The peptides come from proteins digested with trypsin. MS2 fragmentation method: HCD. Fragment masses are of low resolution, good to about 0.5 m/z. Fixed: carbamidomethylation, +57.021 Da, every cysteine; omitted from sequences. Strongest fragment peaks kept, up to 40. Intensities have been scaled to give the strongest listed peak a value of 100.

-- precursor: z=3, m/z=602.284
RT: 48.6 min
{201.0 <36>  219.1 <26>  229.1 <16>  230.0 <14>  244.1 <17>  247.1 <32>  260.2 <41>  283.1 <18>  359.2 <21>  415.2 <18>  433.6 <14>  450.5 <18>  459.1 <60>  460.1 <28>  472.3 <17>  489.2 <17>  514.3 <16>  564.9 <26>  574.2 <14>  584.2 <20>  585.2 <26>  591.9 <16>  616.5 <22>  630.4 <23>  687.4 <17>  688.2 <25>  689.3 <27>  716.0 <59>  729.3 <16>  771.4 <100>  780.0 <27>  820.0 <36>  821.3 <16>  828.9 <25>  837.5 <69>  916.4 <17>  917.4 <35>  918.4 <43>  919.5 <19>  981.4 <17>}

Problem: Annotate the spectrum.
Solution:
| m/z | ion |
|---|---|
| 837.5 | y14^2+ |
| 716.0 | y12^2+ |
| 260.2 | y2 |
| 247.1 | b2 |
| 780.0 | y13^2+ |
| 219.1 | a2 |
| 564.9 | y9^2+ |
| 630.4 | y10^2+ |
| 616.5 | y5 |
| 359.2 | y3 |
| 981.4 | y8 |
| 687.4 | y11^2+ |
| 229.1 | b2-H2O |
| 729.3 | y6 |
| 433.6 | y7^2+ |

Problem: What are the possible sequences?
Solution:
1) MDQGNMFDHIQEVLK: secure, 99%

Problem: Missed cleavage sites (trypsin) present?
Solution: The peptide contains none.

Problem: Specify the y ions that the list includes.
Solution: y2, y3, y5, y6, y7, y8, y9, y10, y11, y12, y13 and y14.